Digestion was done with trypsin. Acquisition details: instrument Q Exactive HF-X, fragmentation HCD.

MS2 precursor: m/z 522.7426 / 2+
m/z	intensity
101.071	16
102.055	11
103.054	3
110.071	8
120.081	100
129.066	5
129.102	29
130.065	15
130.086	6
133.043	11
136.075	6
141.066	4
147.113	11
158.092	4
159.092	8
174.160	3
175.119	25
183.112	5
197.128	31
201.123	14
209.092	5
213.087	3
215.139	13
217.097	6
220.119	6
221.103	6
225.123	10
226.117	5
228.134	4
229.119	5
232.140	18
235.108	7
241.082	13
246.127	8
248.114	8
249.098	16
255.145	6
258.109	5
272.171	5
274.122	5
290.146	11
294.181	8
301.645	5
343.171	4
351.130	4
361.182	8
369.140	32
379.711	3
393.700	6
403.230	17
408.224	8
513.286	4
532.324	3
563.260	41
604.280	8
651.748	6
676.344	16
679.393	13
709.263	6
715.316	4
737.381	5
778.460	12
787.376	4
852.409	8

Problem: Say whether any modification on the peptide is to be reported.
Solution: Yes, it is modified: cyclisation to pyroglutamate on the N-terminus and carbamidomethylation on C5.

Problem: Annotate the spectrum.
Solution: [(175.119, "y1"), (290.146, "y2"), (403.230, "y3"), (563.260, "y4"), (676.344, "y5"), (241.082, "b2"), (369.140, "b3"), (158.092, "y1-NH3"), (787.376, "y6-NH3"), (393.700, "y6-H2O^2"), (351.130, "b3-H2O"), (213.087, "a2"), (101.071, "immonium Q"), (102.055, "immonium E"), (133.043, "immonium C(cam)")]

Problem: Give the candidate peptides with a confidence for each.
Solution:
1) [Gln->pyro-Glu]-QEQLC[Carbamidomethyl]LDR - 99%

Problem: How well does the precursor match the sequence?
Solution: Theory gives m/z 522.7426; the error is then +0.1 ppm.